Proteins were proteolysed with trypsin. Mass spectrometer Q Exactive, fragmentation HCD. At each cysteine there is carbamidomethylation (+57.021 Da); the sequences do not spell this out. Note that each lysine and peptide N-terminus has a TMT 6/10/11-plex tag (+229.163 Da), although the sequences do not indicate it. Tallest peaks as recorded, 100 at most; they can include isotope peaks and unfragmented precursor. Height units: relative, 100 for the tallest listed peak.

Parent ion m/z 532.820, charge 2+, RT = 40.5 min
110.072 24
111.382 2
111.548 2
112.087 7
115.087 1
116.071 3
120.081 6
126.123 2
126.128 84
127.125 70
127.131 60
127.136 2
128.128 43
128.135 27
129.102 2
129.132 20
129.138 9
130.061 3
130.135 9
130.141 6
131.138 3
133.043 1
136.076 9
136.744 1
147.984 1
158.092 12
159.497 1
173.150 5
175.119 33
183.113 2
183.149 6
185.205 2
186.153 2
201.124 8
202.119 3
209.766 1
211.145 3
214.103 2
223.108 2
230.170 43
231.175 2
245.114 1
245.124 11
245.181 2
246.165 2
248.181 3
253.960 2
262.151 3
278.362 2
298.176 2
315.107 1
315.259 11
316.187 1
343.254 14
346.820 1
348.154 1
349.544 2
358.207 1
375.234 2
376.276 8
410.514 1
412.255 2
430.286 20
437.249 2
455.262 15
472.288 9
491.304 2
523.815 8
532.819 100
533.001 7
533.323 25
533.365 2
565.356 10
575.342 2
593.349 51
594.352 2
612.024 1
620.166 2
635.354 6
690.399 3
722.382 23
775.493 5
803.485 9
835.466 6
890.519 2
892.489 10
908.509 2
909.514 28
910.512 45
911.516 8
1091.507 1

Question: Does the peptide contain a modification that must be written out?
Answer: No modifications to list.

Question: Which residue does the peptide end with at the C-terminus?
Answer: R (arginine).

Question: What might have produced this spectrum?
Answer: LSYPLSR (0.99)

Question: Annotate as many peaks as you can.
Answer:
* 175.119 = y(1)
* 262.151 = y(2)
* 375.234 = y(3)
* 472.288 = y(4)
* 635.354 = y(5)
* 722.382 = y(6)
* 343.254 = b(1)
* 430.286 = b(2)
* 593.349 = b(3)
* 690.399 = b(4)
* 803.485 = b(5)
* 890.519 = b(6)
* 158.092 = y(1)-NH3
* 245.124 = y(2)-NH3
* 358.207 = y(3)-NH3
* 455.262 = y(4)-NH3
* 575.342 = b(3)-H2O
* 315.259 = a(1)
* 565.356 = a(3)
* 775.493 = a(5)
* 523.815 = prec-H2O^2
* 532.819 = prec^2
* 183.113 = internal-LS-H2O
* 183.149 = internal-PL-CO
* 201.124 = internal-LS
* 211.145 = internal-PL
* 298.176 = internal-PLS
* 348.154 = internal-SYP
* 112.087 = immonium R-NH3
* 136.076 = immonium Y
* 230.170 = cleaved tag
* 126.123 = reporter
* 126.128 = reporter
* 127.125 = reporter
* 127.131 = reporter
* 127.136 = reporter
* 128.128 = reporter
* 128.135 = reporter
* 129.132 = reporter
* 129.138 = reporter
* 130.135 = reporter
* 130.141 = reporter
* 131.138 = reporter
* 231.175 = cleaved tag isotope
* 533.323 = prec^2 isotope
* 594.352 = b(3) isotope